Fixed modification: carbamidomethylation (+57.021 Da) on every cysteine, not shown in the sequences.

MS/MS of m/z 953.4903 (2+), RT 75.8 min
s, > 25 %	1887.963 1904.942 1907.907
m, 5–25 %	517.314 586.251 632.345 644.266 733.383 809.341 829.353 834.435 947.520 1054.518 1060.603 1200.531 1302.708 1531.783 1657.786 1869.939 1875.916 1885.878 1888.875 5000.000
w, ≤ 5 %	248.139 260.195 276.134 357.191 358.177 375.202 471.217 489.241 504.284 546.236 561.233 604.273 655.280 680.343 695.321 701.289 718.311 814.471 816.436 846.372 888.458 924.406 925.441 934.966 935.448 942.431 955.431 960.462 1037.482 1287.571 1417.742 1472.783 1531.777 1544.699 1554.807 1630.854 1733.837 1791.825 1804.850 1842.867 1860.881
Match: QFVNDGGQLITTDWALK, probability 50%; alternatively QFVNDGGQIITTDWALK, probability 50%
The I/L forms fit the peaks equally well.
Assigned peaks for the first candidate: 248.139 a2+, 260.195 y2+, 276.134 b2+, 357.191 b3-H2O+, 358.177 b3-NH3+, 375.202 b3+, 489.241 b4+, 517.314 y4+, 604.273 b5+, 632.345 y5+, 644.266 b6-NH3+, 701.289 b7-NH3+, 718.311 b7+, 733.383 y6+, 829.353 b8-NH3+, 834.435 y7+, 846.372 b8+, 942.431 b9-NH3+, 947.520 y8+, 1060.603 y9+, 1302.708 y12+, 1417.742 y13+, 1531.777 y14+, 1630.854 y15+

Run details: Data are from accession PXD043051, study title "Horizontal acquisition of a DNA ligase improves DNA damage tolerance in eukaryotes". Species of origin: Adineta vaga. Sample details: material: whole animal soluble protein extract. The proteins underwent trypsin digestion. Spectrometer: timsTOF Pro.